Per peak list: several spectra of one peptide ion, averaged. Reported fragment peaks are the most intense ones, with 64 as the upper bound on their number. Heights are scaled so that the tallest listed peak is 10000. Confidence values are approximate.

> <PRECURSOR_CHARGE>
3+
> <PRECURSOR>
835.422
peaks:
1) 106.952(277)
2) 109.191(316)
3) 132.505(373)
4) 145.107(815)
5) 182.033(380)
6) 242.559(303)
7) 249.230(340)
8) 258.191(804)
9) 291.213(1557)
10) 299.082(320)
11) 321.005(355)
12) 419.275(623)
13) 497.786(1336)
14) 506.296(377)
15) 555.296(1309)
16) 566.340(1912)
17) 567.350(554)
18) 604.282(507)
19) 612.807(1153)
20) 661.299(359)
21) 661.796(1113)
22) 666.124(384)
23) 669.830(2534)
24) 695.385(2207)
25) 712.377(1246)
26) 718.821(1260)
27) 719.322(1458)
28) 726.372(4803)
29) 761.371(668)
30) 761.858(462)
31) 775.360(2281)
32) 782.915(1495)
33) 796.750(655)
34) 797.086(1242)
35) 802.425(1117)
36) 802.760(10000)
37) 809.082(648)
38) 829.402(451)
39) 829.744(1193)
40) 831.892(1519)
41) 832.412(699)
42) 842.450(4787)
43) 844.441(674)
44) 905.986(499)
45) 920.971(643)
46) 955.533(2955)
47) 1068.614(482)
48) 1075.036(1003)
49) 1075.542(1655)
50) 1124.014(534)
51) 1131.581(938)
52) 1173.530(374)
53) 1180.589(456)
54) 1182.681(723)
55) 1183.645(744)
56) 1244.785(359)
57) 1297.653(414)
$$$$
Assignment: (itraq4)-IYS(ph)MK(itraq4)TDDNIIFEFQK(itraq4) (low); alternatively (itraq4)-IYSMK(itraq4)T(ph)DDNIIFEFQK(itraq4) (low)
Marked peaks (best match):
291.213,y1 +K(itraq4)
419.275,y2 +Q
566.340,y3 +F
695.385,y4 +E
842.450,y5 +F
955.533,y6 +I
1068.614,y7 +I
1182.681,y8 +N
1297.653,y9 +D
1124.014,y15²⁺
258.191,b1 +(itraq4)-I
604.282,b7²⁺
661.796,b8²⁺ +D
718.821,b9²⁺ +N
775.360,b10²⁺ +I
831.892,b11²⁺ +I
1075.036,y15-H3PO4²⁺
497.786,b6-H3PO4²⁺
555.296,b7-H3PO4²⁺
612.807,b8-H3PO4²⁺
669.830,b9-H3PO4²⁺
726.372,b10-H3PO4²⁺
782.915,b11-H3PO4²⁺
920.971,b13-H3PO4²⁺
802.760,precursor-H3PO4³⁺
829.402,precursor-H2O³⁺
829.744,precursor-NH3³⁺
145.107,tag ion
567.350,y3+i
719.322,b9²⁺+i
1075.542,y15-H3PO4²⁺+i

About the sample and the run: Origin (species): Plasmodium falciparum. For these spectra the fragmentation method was HCD.